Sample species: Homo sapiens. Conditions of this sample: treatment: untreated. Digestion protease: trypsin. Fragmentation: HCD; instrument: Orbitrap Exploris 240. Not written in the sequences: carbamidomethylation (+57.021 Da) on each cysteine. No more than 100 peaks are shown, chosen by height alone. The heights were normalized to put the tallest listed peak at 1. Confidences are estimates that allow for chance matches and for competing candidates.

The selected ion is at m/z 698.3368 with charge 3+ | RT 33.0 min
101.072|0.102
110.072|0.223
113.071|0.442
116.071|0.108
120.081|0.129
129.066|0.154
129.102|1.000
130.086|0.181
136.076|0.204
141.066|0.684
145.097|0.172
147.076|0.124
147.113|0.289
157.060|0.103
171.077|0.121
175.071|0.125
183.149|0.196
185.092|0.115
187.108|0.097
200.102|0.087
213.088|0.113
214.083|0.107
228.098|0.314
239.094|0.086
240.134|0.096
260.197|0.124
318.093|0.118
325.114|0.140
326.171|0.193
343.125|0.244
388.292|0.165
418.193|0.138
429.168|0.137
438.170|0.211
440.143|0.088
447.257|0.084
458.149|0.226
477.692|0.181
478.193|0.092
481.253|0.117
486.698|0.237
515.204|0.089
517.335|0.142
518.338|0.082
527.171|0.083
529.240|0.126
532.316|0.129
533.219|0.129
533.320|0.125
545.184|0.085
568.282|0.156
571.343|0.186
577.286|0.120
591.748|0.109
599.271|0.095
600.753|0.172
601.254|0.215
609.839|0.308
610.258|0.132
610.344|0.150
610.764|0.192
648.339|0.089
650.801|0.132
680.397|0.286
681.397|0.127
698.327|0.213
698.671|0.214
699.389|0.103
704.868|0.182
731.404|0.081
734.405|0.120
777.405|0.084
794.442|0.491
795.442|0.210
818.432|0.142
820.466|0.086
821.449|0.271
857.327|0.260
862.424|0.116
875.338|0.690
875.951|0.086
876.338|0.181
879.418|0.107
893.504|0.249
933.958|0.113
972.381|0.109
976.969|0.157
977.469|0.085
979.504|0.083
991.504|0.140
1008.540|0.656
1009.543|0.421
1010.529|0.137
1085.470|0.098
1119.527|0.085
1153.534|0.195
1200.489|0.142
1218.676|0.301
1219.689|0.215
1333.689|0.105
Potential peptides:
#1 (+26.02)-GGSDDSSKDPIDVNYEKLK - 85%
Modifications: an acetaldehyde adduct on the N-terminus | Bonds covered: 17 of 18 | Species: Homo sapiens | Precursor neutral mass: 2091.989 Da | Order not fixed by the main ion series: G1-G2
Peak annotations:
147.113 y1 +K
260.197 y2 +L
388.292 y3 +K
517.335 y4 +E
680.397 y5 +Y
794.442 y6 +N
893.504 y7 +V
447.257 y7(2+)
1008.540 y8 +D
1218.676 y10 +PI
609.839 y10(2+)
1333.689 y11 +D
731.404 y12(2+) +K
818.432 y14(2+) +SS
875.951 y15(2+) +D
976.969 y17(2+) +SD
141.066 b2 +(+26.02)-GG
228.098 b3 +S
343.125 b4 +D
458.149 b5 +D
545.184 b6 +S
875.338 b9 +SKD
438.170 b9(2+)
972.381 b10 +P
486.698 b10(2+)
1085.470 b11 +I
1200.489 b12 +D
600.753 b12(2+)
129.102 y1-H2O
130.086 y1-NH3
777.405 y6-NH3
991.504 y8-NH3
325.114 b4-H2O
440.143 b5-H2O
527.171 b6-H2O
857.327 b9-H2O
429.168 b9-H2O(2+)
477.692 b10-H2O(2+)
591.748 b12-H2O(2+)
113.071 a2
200.102 a3
147.076 internal-SS-CO
157.060 internal-SS-H2O
175.071 internal-SS
185.092 internal-DP-CO
213.088 internal-DP
318.093 internal-SDD
326.171 internal-DPI
418.193 internal-DSSK
136.076 imm. Y
478.193 b10-H2O(2+)+i
518.338 y4+i
601.254 b12(2+)+i
610.344 y10(2+)+i
681.397 y5+i
795.442 y6+i
876.338 b9+i
977.469 y17(2+)+i
1009.543 y8+i
1219.689 y10+i